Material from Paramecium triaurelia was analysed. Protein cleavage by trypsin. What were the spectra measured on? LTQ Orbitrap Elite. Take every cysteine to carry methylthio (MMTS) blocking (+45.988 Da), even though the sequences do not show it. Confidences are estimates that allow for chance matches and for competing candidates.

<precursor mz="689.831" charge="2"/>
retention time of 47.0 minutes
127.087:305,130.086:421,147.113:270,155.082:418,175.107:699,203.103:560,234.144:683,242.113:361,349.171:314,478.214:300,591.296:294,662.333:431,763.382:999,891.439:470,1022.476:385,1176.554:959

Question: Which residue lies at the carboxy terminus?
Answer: K = lysine.

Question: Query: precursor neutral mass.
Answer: (m/z − 1.00728) × 2 = 1377.647 Da.

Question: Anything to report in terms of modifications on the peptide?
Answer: Nope.

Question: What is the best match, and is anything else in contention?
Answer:
- TTGPMQTALEDSK: 0.99

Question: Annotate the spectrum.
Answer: 763.382 = y7; 1176.554 = y11; 175.107 = a2; 234.144 = y2; 203.103 = b2; 891.439 = y8; 662.333 = y6; 130.086 = y1-NH3; 155.082 = int GP; 1022.476 = y9; 242.113 = b3-H2O; 349.171 = y3; 127.087 = int GP-CO; 478.214 = y4; 591.296 = y5; 147.113 = y1